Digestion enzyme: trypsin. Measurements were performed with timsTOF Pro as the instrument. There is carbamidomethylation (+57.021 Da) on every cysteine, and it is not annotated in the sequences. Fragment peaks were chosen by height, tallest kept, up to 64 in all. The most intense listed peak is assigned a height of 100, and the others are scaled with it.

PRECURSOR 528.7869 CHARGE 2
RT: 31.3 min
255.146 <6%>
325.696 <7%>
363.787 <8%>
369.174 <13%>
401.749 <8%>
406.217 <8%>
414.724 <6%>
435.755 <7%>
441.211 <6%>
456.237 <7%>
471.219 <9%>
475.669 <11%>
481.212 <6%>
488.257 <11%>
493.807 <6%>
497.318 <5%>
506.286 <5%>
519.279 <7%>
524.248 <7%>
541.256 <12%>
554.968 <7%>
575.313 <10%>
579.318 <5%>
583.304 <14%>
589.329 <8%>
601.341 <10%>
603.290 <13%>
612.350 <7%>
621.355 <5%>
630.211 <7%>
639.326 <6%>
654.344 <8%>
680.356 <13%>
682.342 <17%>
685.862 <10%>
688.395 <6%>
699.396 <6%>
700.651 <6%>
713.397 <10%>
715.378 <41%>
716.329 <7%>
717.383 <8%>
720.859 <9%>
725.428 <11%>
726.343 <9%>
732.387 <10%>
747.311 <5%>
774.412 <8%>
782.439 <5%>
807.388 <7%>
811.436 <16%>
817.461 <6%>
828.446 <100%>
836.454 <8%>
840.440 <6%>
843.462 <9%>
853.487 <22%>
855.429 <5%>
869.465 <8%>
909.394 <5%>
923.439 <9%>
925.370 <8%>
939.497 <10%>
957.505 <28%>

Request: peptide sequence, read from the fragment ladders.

A neutral mass of 1055.559 Da follows from the precursor at m/z 528.7869 with charge 2+.

Stepping through the y ions from the C-terminus, beginning from water plus a proton (19.018):
y 488.257: +469.239 = an unresolved gap
y 601.341: +113.084 = L/I
y 715.378: +114.037 = N
y 957.505: +242.127 = a mass that would fit E + L/I, or K + N
From the final y ion to the full peptide (MH+): 99.06 = V

In the b series, reading runs from the N-terminus and begins at a proton (1.007):
b 456.237: +455.230 = an unresolved gap
b 725.428: +269.191 = a mass that would fit L/I + R
b 782.439: +57.011 = G
b 853.487: +71.048 = A
Step from the final b ion to the whole peptide (MH+ - H2O): 185.07 = a mass that would fit A + N, or G + Q

Given the precursor mass, the b ion at 725.428 and the y ion at 488.257 break bonds that are 156.11 apart: R

From these steps alone: V[242.127]NLRGA[185.07]. Any L could be I.

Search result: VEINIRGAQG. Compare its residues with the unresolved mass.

Gap 242.127 -> EI (242.127)
Gap 185.07 -> QG (185.080)
The peptide's calculated mass is 1055.572 Da.

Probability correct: 0.99
Annotated peaks: 406.217 = y8-17^2, 456.237 = b4, 488.257 = y5, 497.318 = int. INIR, 601.341 = y6, 715.378 = y7, 725.428 = b6, 782.439 = b7, 811.436 = y8-17, 836.454 = b8-17, 853.487 = b8, 939.497 = y9-18, 957.505 = y9